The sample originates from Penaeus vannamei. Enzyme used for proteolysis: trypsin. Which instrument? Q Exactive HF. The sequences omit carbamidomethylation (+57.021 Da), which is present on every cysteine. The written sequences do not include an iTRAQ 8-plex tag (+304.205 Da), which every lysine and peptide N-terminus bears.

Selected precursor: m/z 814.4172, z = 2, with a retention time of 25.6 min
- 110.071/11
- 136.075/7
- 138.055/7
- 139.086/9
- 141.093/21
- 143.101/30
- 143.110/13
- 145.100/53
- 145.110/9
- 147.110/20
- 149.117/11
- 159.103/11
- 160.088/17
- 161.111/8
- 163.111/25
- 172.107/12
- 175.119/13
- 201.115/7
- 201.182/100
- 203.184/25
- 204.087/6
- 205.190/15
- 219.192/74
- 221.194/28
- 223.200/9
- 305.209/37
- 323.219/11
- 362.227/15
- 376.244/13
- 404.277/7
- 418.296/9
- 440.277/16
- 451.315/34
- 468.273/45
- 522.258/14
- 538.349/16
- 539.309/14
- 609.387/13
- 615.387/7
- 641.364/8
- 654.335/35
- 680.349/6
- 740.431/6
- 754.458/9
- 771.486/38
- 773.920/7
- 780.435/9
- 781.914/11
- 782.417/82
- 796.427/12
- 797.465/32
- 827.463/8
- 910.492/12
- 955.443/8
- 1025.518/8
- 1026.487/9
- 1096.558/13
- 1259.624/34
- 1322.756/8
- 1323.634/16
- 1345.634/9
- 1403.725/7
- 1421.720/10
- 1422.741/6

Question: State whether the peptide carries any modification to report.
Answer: Yes, it is modified: oxidation on M4.

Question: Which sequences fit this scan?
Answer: YADM[Oxidation]SMASK
Reliability: 0.98

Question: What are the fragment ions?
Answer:
imm(Y)	136.075
whole tag	305.209
a1	440.277
y1	451.315
b1	468.273
y2	538.349
b2	539.309
y3	609.387
b3	654.335
y4	740.431
prec-CH4SO++	782.417
y5	827.463
y6-CH4SO	910.492
b6-CH4SO	955.443
y7-CH4SO	1025.518
b7-CH4SO	1026.487
y8-CH4SO	1096.558

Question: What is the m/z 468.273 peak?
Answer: m/z 468.273: b1, the first residue (Y), charge 1+.

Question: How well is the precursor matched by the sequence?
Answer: Error in ppm: -0.5 (calculated m/z 814.4176).